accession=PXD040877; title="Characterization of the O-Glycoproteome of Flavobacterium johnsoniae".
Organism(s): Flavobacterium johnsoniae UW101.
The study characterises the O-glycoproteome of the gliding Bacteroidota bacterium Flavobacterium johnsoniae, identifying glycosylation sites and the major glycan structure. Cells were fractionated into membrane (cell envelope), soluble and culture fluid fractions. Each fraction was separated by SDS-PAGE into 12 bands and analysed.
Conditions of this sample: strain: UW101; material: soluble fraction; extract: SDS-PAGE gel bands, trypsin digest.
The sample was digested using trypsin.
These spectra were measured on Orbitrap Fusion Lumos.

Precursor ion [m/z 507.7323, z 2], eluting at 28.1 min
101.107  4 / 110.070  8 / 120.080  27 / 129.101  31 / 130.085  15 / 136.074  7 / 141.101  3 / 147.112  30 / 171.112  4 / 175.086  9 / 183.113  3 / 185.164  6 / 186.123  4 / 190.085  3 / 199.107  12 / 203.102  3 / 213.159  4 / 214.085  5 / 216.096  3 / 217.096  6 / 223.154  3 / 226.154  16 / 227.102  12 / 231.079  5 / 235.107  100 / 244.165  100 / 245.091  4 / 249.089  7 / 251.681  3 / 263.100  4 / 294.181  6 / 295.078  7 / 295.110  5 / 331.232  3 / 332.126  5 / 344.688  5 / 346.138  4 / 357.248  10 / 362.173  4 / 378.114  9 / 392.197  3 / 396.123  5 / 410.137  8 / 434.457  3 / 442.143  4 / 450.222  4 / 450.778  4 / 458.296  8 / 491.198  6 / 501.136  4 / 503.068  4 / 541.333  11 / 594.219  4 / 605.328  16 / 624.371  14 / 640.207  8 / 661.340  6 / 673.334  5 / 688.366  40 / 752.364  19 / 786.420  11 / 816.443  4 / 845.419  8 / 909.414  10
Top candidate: DFM(+15.99)M(+15.99)TLPK
Confidence: 99%
Alternative assignments: -
Modifications: oxidation on M3 and oxidation on M4 | Molecular formula: C44H71N9O14S2 | Mass error: -6.1 ppm | Matched intensity: 72% | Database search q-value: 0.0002 | Protein match: Peptidase family M22-like protein (Fjoh_1673, A5FJB4) | Protein positions: 214-221 | Protein's organism: Flavobacterium johnsoniae
Fragment ions: 147.112: y(1); 244.165: y(2); 357.248: y(3); 458.296: y(4); 605.328: y(5); 752.364: y(6); 450.222: y(7)^2; 263.100: b(2); 410.137: b(3); 129.101: y(1)-H2O; 130.085: y(1)-NH3; 226.154: y(2)-H2O; 541.333: y(5)-CH4SO; 688.366: y(6)-CH4SO; 245.091: b(2)-H2O; 346.138: b(3)-CH4SO; 594.219: b(5)-CH4SO; 640.207: b(5)-H2O; 235.107: a(2); 231.079: internal M(+15.99)T-H2O; 249.089: internal M(+15.99)T; 295.078: internal M(+15.99)M(+15.99); 295.110: internal FM(+15.99); 362.173: internal M(+15.99)TL; 378.114: internal M(+15.99)M(+15.99)T-H2O; 396.123: internal M(+15.99)M(+15.99)T; 442.143: internal FM(+15.99)M(+15.99); 101.107: K immonium; 120.080: F immonium